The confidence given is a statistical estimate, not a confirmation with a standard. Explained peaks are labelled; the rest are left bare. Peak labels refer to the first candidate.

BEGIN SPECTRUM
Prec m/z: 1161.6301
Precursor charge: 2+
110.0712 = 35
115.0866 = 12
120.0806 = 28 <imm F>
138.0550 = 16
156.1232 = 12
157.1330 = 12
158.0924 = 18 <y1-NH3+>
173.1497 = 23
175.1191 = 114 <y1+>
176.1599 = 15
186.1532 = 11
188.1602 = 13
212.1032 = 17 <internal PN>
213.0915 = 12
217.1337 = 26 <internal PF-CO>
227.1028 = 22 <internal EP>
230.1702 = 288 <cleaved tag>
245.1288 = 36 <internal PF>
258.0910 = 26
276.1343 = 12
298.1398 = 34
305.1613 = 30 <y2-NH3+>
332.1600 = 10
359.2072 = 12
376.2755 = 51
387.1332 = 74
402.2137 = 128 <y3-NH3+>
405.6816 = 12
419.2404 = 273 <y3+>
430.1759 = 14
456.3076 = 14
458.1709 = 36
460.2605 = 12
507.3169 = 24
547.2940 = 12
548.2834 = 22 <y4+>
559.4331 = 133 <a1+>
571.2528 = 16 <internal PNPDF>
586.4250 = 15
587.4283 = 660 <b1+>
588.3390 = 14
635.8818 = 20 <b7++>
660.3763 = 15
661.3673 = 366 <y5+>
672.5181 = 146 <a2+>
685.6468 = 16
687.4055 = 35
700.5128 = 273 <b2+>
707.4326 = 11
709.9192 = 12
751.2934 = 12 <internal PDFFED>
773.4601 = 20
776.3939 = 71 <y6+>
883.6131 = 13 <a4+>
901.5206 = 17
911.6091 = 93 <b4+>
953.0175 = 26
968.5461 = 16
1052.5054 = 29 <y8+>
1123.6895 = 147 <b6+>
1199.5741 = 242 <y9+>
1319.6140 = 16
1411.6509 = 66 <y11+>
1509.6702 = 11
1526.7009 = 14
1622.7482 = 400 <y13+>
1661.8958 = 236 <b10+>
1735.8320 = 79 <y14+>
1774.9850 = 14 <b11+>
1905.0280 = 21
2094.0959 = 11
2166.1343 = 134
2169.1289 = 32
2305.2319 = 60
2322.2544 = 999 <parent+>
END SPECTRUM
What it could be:
1. [TMT6plex]-K[TMT6plex]IPNPDFFEDLEPFR [0.99]
PTMs: a TMT 6/10/11-plex tag on the N-terminus and a TMT 6/10/11-plex tag on K1
Elemental formula: C104[13C]8H166N22[15N]2O29
Precursor mass error: -0.2 ppm
Share of listed intensity explained: 83%
Backbone bonds with an ion: 10 of 14
From protein: Calnexin (CANX, P27824)
Order not fixed by the main ion series: P3-N4, P5-D6, F8-E9, P13-F14

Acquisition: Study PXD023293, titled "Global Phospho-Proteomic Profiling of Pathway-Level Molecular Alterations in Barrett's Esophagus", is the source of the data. Sample species: Homo sapiens. Experimental condition: material: esophageal biopsy; multiplexed: Barrett's esophagus, paired adjacent normal and non-Barrett's control biopsies. The proteins had been digested by trypsin. Acquisition instrument: Q Exactive HF-X. Fragment peaks have been charge-reduced to 1+ wherever their charge could be determined.